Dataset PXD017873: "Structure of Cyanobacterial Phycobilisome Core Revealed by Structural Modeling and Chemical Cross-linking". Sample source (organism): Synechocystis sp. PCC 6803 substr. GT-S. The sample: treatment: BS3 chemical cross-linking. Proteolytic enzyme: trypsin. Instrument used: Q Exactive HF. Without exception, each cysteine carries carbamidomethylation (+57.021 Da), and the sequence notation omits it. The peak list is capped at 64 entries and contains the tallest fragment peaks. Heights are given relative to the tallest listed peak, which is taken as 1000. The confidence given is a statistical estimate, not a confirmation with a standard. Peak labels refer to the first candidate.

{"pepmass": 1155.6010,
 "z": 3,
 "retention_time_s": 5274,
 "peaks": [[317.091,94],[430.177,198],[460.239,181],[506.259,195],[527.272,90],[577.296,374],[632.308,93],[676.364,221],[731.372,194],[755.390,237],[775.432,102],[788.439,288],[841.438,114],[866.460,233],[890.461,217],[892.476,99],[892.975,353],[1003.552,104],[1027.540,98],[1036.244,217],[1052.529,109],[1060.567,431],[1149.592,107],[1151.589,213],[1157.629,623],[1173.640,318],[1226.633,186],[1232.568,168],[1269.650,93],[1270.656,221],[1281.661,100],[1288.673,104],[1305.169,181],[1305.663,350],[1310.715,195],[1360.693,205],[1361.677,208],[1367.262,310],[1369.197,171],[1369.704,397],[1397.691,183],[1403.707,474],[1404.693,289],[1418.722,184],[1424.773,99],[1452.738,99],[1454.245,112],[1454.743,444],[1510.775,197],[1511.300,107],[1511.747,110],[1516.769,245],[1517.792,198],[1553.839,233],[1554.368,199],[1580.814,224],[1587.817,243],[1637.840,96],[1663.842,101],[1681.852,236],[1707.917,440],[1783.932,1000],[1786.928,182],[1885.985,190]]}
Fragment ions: y5 at 506.259; y6 at 577.296; y7 at 676.364; y8 at 775.432; y9 at 890.461; y10 at 1003.552; y11 at 1060.567; y12 at 1173.640; y13 at 1288.673; y14 at 1403.707; y15 at 1516.769; y16 at 1587.817; y18 at 1783.932; y18++ at 892.476; y24++ at 1157.629; b9 at 866.460; b11 at 1052.529; b12 at 1151.589; b15 at 1452.738; b16++ at 755.390; b17 at 1580.814; b18 at 1681.852; b18++ at 841.438; y13-H2O at 1270.656; b18-H2O at 1663.842; p-H2O+++ at 1149.592
Best match: AHGGALM(+15.99)IVDAVTSLGATPVAIDDLGLDVVASGSQK
Conf.: 99%
Calculated mass: 3463.7868 Da
Precursor mass error: -1.6 ppm
Matched intensity: 47%
Bonds covered: 19 of 35
Source protein: Soluble hydrogenase 42 kD subunit (sll1559, P74281)
Location: 159-194